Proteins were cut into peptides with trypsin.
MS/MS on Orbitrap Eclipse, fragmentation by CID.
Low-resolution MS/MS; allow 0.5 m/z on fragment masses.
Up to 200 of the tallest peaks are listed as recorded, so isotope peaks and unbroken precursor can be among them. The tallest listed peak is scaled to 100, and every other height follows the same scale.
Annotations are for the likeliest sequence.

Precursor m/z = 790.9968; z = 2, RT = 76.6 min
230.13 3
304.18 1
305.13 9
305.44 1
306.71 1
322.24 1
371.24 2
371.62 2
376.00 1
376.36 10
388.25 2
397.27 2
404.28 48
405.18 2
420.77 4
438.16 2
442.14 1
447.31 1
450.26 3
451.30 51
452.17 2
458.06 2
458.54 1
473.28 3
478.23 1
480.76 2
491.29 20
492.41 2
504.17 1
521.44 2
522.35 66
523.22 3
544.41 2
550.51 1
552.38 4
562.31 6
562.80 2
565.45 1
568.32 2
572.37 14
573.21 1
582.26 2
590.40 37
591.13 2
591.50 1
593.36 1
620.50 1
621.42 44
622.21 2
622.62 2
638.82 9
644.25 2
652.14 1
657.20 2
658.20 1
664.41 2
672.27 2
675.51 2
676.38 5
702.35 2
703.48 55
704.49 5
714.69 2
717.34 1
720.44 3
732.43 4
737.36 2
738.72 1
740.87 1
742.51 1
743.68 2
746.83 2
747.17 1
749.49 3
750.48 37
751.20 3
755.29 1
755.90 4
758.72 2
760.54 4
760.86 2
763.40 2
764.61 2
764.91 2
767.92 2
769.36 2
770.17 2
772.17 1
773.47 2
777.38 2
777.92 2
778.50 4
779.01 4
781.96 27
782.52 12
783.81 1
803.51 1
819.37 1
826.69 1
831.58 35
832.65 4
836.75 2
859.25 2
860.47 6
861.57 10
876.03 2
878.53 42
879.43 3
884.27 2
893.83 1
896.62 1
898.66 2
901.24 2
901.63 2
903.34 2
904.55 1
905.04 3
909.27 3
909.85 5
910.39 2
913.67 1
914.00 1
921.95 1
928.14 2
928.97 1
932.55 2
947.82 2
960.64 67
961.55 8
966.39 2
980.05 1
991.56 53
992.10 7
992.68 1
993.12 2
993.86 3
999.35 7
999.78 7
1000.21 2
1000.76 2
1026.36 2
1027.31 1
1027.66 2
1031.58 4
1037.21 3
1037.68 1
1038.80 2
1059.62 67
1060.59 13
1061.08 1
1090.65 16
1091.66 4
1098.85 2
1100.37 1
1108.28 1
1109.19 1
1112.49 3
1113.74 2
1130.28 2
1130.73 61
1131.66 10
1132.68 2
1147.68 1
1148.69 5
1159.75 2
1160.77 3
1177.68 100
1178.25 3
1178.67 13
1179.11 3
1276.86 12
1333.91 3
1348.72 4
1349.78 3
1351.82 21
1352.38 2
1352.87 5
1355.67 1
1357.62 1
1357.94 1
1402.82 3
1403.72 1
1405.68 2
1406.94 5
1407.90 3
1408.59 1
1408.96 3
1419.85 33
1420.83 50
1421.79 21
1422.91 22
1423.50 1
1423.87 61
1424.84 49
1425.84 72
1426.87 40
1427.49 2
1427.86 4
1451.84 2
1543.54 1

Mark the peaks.
376.36 a1; 404.28 b1; 405.18 b1 isotope; 451.30 y1; 452.17 y1 isotope; 473.28 b2-H2O; 491.29 b2; 492.41 b2 isotope; 522.35 y2; 523.22 y2 isotope; 562.31 a3; 572.37 b3-H2O; 573.21 b3-H2O isotope; 590.40 b3; 621.42 y3; 675.51 a4; 703.48 b4; 704.49 b4 isotope; 732.43 y4-H2O; 750.48 y4; 781.96 p-H2O^2+; 831.58 b5; 832.65 b5 isotope; 860.47 y5-H2O; 861.57 y5-NH3; 878.53 y5; 879.43 y5 isotope; 932.55 a6; 960.64 b6; 961.55 b6 isotope; 991.56 y6; 1059.62 b7; 1060.59 b7 isotope; 1090.65 y7; 1091.66 y7 isotope; 1113.74 b8-NH3; 1130.73 b8; 1131.66 b8 isotope; 1160.77 y8-NH3; 1177.68 y8

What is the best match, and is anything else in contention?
{"[+304.2071]-VSVLQEVAK[+304.2071]": "secure"}

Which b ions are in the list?
b1, b2, b3, b4, b5, b6, b7 and b8.

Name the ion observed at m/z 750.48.
Identity of m/z 750.48: y4 - the last 4 residues (EVAK), charge 1+.

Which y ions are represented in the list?
y1, y2, y3, y4, y5, y6, y7 and y8.